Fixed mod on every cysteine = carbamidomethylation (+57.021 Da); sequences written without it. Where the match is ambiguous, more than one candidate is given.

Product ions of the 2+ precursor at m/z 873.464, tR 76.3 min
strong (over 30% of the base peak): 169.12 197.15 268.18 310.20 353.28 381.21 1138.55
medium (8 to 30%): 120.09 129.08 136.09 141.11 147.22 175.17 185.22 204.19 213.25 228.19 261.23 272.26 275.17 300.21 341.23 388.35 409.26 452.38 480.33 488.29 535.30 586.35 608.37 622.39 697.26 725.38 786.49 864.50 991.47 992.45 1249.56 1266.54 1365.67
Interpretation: APVIVQFSN(-nh3)GGASFIAGK, probability 70%; or anything else, probability 30%
Precursor neutral mass: 1744.913 Da
Ions assigned: y1+ +K = 147.22; y2+ +G = 204.19; y3+ +A = 275.17; y4+ +I = 388.35; y5+ +F = 535.30; y6+ +S = 622.39; y11+ = 991.47; y12+ +F = 1138.55; y13+ +Q = 1266.54; y14+ +V = 1365.67; b2+ +AP = 169.12; b3+ +V = 268.18; b4+ +I = 381.21; b5+ +V = 480.33; b6+ +Q = 608.37; y1-H2O+ = 129.08; y13-NH3+ = 1249.56; a2+ = 141.11; a4+ = 353.28; a5+ = 452.38; prec-H2O++ = 864.50; F immonium = 120.09; y11+ isotope = 992.45

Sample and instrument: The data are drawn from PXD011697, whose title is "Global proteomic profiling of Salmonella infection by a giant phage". The material is from Salmonella phage SPN3US. Sample conditions: material: cells; medium: M9CA medium with glucose. The peptides result from digestion with trypsin. The peptides were measured on Orbitrap Fusion Lumos. The fragment scans are low resolution (about ±0.5 m/z).